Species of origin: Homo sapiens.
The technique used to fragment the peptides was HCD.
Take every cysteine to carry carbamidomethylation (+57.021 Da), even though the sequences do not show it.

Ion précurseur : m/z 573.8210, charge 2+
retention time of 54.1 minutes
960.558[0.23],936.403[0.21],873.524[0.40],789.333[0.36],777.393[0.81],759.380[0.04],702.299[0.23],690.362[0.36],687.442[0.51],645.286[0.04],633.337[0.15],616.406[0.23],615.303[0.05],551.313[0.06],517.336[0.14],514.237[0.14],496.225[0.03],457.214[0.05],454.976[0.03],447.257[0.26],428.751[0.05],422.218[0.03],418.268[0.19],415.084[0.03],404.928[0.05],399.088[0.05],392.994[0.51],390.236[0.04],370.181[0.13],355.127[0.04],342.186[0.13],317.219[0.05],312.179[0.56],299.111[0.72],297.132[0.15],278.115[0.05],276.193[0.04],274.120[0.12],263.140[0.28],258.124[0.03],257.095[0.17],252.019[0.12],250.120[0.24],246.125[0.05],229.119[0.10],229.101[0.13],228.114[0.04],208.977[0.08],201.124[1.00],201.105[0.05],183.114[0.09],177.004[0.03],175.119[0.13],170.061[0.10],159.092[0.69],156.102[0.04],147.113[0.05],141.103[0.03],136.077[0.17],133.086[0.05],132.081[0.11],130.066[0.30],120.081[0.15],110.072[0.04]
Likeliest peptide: WSWAVVTGIK (prob. 99%)
Modifications: none
Molecular formula: C56H83N13O13
Error: +3.6 ppm
Source protein: Transmembrane protein 267 (TMEM267, Q0VDI3)
Location: 63-72
Order not shown by the fragments: G8-I9
Matched peaks: 147.113 [y1] | 159.092 [imm W] | 246.125 [a2] | 274.120 [b2] | 317.219 [y3] | 418.268 [y4] | 428.751 [y8-NH3++] | 517.336 [y5] | 616.406 [y6] | 687.442 [y7] | 873.524 [y8] | 960.558 [y9]